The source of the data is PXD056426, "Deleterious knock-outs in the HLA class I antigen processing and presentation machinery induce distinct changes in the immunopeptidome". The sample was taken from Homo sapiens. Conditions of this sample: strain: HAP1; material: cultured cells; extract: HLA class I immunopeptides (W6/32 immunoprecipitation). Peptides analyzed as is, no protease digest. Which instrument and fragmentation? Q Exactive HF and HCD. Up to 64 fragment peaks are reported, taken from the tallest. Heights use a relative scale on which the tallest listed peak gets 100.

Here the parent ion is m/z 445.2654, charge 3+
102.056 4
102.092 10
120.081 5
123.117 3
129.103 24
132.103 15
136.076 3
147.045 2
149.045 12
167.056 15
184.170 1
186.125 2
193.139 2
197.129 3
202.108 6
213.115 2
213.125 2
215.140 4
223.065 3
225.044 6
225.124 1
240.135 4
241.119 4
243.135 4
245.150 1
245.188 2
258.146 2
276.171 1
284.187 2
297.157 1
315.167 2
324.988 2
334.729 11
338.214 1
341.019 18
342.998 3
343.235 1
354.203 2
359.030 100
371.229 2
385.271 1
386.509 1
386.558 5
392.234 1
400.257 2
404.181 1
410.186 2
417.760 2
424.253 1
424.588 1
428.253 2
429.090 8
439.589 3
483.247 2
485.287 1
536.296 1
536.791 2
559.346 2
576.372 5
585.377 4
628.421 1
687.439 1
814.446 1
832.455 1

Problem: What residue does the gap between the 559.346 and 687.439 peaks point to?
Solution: Subtraction gives 128.093, which matches the residue mass of lysine (K) (128.095).

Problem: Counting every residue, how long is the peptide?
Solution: Length: 11 residues.

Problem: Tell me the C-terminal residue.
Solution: That is leucine or isoleucine (L/I).

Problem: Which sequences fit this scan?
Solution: KELEFKGKEIL
Confidence: confident, 99%

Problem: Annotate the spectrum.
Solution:
imm E: 102.056
imm F: 120.081
y1: 132.103
b2-H2O: 240.135
b2-NH3: 241.119
y2: 245.188
b2: 258.146
b5-H2O++: 315.167
a3: 343.235
b3-NH3: 354.203
b3: 371.229
y7++: 417.760
p-NH3+++: 439.589
b4-NH3: 483.247
b9-H2O++: 536.296
b9-NH3++: 536.791
y5: 559.346
y6: 687.439
b7-H2O: 814.446
b7: 832.455

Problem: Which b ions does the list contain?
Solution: b2, b3 and b7.

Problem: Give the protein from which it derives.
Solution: Protein FAM184A (FAM184A, Q8NB25), residues 902 to 912.

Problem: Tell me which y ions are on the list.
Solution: y1, y2, y5, y6 and y7.